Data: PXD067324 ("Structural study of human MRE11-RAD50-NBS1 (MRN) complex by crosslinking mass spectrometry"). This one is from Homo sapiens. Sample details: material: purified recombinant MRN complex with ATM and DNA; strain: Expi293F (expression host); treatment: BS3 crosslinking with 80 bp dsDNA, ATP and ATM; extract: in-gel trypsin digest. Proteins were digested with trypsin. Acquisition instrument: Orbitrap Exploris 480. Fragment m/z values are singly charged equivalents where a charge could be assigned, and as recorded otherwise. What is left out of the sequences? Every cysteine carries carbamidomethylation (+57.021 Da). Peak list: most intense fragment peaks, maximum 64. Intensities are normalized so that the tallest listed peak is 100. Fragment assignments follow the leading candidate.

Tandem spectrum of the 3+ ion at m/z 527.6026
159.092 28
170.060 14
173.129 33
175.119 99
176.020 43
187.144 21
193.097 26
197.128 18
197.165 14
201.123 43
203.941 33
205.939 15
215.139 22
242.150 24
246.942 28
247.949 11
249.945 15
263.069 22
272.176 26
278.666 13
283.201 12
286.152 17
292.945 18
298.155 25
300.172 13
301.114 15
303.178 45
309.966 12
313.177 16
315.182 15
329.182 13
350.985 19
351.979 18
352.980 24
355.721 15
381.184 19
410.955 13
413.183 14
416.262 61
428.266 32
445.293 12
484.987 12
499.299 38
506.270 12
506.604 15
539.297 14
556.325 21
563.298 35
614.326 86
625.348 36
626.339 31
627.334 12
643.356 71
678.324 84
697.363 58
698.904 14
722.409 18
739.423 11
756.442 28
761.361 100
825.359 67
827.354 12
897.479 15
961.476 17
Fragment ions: 761.361 (y6-CH4SO) | 175.119 (y1) | 614.326 (y5-CH4SO) | 678.324 (y5) | 643.356 (b5) | 825.359 (y6) | 416.262 (y3) | 303.178 (y2) | 201.123 (internal SI) | 499.299 (y4-CH4SO) | 625.348 (b5-H2O) | 563.298 (y4) | 173.129 (internal SI-CO) | 428.266 (b3) | 159.092 (imm(W)) | 756.442 (b6) | 272.176 (internal WI-CO) | 298.155 (b2-NH3) | 242.150 (internal IQ) | 263.069 (internal M[Oxidation]D) | 556.325 (b4) | 381.184 (y6-CH4SO^2) | 286.152 (y2-NH3) | 961.476 (y8-CH4SO) | 313.177 (b5-H2O^2) | 506.604 (prec-CH4SO^3+i) | 315.182 (b2) | 413.183 (y6^2) | 539.297 (b4-NH3) | 278.666 (b4^2) | 300.172 (internal WI) | 329.182 (internal IQS) | 506.270 (prec-CH4SO^3)
Shortlist:
1) KWIQSIM[Oxidation]DM[Oxidation]LQR, almost certain
Modifications: oxidation on M7 and oxidation on M9; From protein: Nibrin (NBN, O60934); Organism: Homo sapiens; Precursor neutral mass: 1579.786 Da